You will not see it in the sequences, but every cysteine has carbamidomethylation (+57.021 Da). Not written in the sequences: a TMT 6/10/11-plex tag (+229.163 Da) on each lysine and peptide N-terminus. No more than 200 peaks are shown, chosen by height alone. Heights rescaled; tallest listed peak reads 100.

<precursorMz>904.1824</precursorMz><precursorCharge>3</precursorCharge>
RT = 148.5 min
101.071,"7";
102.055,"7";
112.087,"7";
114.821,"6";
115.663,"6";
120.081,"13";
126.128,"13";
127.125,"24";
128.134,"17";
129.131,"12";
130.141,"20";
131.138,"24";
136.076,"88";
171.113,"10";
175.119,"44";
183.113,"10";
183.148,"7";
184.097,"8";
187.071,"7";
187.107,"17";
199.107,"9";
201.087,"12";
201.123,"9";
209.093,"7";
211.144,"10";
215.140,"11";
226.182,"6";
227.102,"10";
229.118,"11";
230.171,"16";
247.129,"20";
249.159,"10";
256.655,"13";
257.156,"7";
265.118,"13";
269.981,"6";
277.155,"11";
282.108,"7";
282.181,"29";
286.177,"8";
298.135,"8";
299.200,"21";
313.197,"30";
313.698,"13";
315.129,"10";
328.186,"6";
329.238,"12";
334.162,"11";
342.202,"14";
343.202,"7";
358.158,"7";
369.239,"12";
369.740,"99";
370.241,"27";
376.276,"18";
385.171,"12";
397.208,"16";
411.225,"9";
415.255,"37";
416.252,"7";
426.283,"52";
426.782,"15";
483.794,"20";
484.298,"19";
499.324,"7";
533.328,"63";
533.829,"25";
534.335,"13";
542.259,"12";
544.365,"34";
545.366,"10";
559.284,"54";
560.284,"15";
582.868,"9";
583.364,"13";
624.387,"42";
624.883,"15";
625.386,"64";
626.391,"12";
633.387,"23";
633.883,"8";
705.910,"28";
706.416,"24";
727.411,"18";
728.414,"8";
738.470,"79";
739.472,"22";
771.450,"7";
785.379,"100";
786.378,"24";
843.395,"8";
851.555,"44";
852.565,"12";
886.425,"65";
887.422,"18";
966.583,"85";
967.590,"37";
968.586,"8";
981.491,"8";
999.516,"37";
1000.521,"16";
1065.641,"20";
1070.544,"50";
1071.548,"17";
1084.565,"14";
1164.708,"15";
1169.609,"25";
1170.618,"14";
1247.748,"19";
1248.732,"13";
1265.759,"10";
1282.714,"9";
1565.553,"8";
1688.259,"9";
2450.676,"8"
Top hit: ANPLLIDVVTYLVALTPEPSAER (prob. 0.99)
Elemental formula: C121[13C]4H205N28[15N]O37
Bond coverage: 15 of 22
Observed mass: 2709.525 Da
Marked peaks: 102.06 (immonium E), 112.09 (immonium R-NH3), 126.13 (tag reporter), 127.13 (tag reporter), 128.13 (tag reporter), 129.13 (tag reporter), 130.14 (tag reporter), 131.14 (tag reporter), 136.08 (immonium Y), 171.11 (int(VA)), 175.12 (y1), 183.11 (int(VT-H2O)), 183.15 (int(PL-CO)), 199.11 (int(TP)), 201.09 (int(AE)), 201.12 (int(VT)), 209.09 (int(PE-H2O)), 211.14 (int(PL)), 215.14 (int(LT)), 227.10 (int(PE)), 229.12 (int(ID)), 230.17 (tag ion), 249.16 (int(YL-CO)), 265.12 (int(TY)), 277.16 (int(YL)), 286.18 (int(ALT)), 328.19 (int(IDV)), 342.20 (int(LID)), 343.20 (int(LID) M+1), 385.17 (int(EPSA)), 415.26 (b2), 542.26 (y5-NH3), 559.28 (y5), 560.28 (y5 M+1), 625.39 (b4), 626.39 (b4 M+1), 738.47 (b5), 739.47 (b5 M+1), 785.38 (y7), 786.38 (y7 M+1), 851.56 (b6), 852.57 (b6 M+1), 886.43 (y8), 887.42 (y8 M+1), 966.58 (b7), 967.59 (b7 M+1), 968.59 (b7 M+2), 981.49 (y9-H2O), 999.52 (y9), 1000.52 (y9 M+1), 1065.64 (b8), 1070.54 (y10), 1071.55 (y10 M+1), 1164.71 (b9), 1169.61 (y11), 1170.62 (y11 M+1), 1247.75 (b10-H2O), 1248.73 (b10-NH3), 1265.76 (b10)

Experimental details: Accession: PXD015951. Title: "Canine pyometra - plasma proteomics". Sample source (organism): Canis lupus familiaris. Experimental condition: material: blood plasma. The sample was digested using trypsin. Instrument for these spectra: Q Exactive Plus.